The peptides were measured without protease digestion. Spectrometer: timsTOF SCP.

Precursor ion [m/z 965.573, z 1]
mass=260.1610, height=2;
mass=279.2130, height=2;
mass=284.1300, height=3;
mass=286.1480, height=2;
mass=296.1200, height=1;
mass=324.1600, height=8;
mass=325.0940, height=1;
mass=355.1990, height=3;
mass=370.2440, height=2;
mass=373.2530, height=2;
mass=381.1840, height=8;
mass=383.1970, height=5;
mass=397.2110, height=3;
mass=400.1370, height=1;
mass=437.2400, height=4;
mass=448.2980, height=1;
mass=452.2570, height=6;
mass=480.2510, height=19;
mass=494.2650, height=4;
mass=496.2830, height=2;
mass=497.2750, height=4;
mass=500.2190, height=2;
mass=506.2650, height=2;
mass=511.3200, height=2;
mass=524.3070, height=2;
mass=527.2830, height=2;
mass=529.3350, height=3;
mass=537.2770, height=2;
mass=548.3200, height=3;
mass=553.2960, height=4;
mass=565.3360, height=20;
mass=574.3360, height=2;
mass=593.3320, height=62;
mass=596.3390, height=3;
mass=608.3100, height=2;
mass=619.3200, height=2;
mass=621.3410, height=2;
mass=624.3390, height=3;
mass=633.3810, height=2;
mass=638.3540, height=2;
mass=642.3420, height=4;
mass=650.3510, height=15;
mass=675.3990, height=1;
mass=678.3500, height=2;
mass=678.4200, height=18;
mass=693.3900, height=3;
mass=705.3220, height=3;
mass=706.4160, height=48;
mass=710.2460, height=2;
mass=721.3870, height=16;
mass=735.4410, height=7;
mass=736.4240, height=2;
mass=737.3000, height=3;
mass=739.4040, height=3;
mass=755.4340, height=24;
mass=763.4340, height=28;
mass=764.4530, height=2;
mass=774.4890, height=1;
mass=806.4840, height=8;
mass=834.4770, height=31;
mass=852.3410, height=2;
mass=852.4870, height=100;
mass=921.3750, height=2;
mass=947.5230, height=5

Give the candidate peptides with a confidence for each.
LPPEGVLGAL
Match probability: 0.98

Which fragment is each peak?
- 260.1610: y3
- 284.1300: int(PEG)
- 324.1600: int(PPE)
- 373.2530: y4
- 381.1840: int(PPEG)
- 383.1970: int(PEGV)
- 437.2400: b4
- 480.2510: int(PPEGV)
- 494.2650: b5
- 496.2830: int(PEGVL)
- 529.3350: y6
- 553.2960: int(PEGVLG)
- 565.3360: a6
- 593.3320: b6
- 678.4200: a7
- 706.4160: b7
- 735.4410: a8
- 755.4340: y8
- 763.4340: b8
- 806.4840: a9
- 834.4770: b9
- 852.4870: y9

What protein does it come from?
ProSAAS (PCSK1N, Q9UHG2), residues 230 to 239.

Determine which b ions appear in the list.
b4, b5, b6, b7, b8 and b9.

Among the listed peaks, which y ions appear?
y3, y4, y6, y8 and y9.

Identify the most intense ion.
m/z 852.4870 represents y9, namely the last 9 residues (PPEGVLGAL), charge 1+.